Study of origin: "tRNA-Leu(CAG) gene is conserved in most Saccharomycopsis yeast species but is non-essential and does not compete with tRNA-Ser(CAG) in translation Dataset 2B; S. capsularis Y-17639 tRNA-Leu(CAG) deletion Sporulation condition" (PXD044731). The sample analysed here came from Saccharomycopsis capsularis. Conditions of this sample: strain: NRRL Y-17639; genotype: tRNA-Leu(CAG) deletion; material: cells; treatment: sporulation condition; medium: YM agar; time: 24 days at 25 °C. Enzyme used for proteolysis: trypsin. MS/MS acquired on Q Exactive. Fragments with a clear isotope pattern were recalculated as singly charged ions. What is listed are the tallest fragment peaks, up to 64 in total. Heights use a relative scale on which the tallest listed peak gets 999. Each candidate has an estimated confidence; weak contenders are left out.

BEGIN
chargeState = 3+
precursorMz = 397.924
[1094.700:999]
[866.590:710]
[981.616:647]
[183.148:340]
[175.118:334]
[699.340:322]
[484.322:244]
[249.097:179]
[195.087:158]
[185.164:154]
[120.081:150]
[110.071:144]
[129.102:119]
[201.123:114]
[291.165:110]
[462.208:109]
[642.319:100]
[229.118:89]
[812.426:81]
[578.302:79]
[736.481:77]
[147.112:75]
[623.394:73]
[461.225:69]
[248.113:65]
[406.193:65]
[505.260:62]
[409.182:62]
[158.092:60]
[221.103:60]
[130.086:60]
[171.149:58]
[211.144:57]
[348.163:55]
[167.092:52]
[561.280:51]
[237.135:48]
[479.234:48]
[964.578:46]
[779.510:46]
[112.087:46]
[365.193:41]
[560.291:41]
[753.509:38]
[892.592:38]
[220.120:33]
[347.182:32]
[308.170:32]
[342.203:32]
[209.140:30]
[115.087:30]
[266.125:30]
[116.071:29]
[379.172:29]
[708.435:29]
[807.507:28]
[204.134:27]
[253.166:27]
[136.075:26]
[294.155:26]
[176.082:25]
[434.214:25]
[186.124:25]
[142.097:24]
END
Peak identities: y1 175.118, y4 484.322, y6 753.509, y7 866.590, y8 981.616, y9 1094.700, b2 211.144, b6 708.435, y1-NH3 158.092, y5-NH3 623.394, y6-NH3 736.481, a2 183.148, internal ID-CO 201.123, internal ID 229.118, internal IDL 342.203, immonium R-NH3 112.087
ID: PIDLLRPIVR
Match confidence: 99%
Mods: none
Formula: C55H98N16O13
Calculated mass: 1190.7499 Da
Bond coverage: 6 of 9
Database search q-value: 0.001
From protein: 60S ribosomal protein L13 (DASC09_007020, A0AAV5QFH7)
Precursor neutral mass: 1190.750 Da
Cleavage: one end was not made by the enzyme
Residues whose order the peaks leave open: L5-R6, P7-V9